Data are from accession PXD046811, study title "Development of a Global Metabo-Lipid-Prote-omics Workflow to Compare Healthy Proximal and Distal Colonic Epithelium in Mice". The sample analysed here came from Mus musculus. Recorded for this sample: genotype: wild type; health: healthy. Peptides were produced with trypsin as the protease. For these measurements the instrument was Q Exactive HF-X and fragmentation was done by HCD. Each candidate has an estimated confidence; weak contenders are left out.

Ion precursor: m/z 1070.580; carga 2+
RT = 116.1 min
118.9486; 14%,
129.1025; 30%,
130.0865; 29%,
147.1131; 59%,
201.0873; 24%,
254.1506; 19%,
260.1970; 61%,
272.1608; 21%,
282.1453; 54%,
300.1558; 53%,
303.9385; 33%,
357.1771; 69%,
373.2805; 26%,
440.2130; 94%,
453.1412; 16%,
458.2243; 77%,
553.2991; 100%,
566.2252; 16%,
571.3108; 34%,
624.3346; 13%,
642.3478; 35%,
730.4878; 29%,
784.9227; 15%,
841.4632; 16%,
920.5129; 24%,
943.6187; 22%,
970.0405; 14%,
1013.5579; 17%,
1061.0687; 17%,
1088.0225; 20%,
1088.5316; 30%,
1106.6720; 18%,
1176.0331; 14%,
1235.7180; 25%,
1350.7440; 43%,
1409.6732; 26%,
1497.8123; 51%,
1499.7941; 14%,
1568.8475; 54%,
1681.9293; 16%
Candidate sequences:
- [Carbamyl]-ASVGTLAFDEYGRPFLIIK	50%
- none of these	50%
Neutral mass: 2139.145 Da
Marked peaks:
  129.10 y1-H2O
  130.09 y1-NH3
  147.11 y1
  254.15 int GTL-H2O
  260.20 y2
  272.16 int GTL
  373.28 y3
  730.49 y6
  784.92 y13++
  841.46 y14++
  920.51 y16++
  943.62 y8
  970.04 y17++
  1013.56 y18++
  1106.67 y9
  1235.72 y10
  1350.74 y11
  1497.81 y12
  1568.85 y13
  1681.93 y14